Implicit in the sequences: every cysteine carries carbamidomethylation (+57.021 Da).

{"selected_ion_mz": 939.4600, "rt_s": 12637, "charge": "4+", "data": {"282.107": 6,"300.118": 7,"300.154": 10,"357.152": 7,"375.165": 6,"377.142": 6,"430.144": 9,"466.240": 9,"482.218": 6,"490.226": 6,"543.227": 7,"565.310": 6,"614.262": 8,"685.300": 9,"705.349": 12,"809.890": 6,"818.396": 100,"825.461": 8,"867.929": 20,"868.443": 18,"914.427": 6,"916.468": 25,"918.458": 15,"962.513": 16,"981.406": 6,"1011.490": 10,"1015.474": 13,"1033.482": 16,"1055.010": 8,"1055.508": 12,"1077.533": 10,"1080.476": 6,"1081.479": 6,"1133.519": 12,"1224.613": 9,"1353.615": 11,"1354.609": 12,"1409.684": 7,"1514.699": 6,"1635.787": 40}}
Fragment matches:
- 466.24: y3+ +QYR
- 565.31: y4+ +V
- 825.46: y6+ +FL
- 962.51: y7+ +H
- 1077.53: y8+ +D
- 1224.61: y9+ +F
- 1409.68: y11+ +GQ
- 705.35: y11++
- 1635.79: y13+ +PE
- 818.40: y13++
- 867.93: y14++ +V
- 918.46: y15++ +T
- 1011.49: y16++ +W
- 1055.01: y17++ +S
- 300.15: b3+ +LGE
- 1033.48: b10+
- 809.89: y13-NH3++
- 914.43: b9-H2O+
- 1015.47: b10-H2O+
- 1514.70: b15-H2O+
- 282.11: internal PDS-H2O
- 300.12: internal PDS
- 357.15: internal SWT-H2O
- 375.17: internal SWT
- 1055.51: y17++ M+1
Top candidate: LGELTMTDATPDSLSLSWTVPEGQFDHFLVQYR selected as M+1
Assignment confidence: 90%
Mods: none
Species: Homo sapiens

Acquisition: Taxonomy: Homo sapiens. Experimental condition: material: saphenous vein tissue; clinical group: varicose vein; extract: 4 M guanidine hydrochloride extract. The proteins were cleaved with trypsin. The spectra were recorded with HCD fragmentation.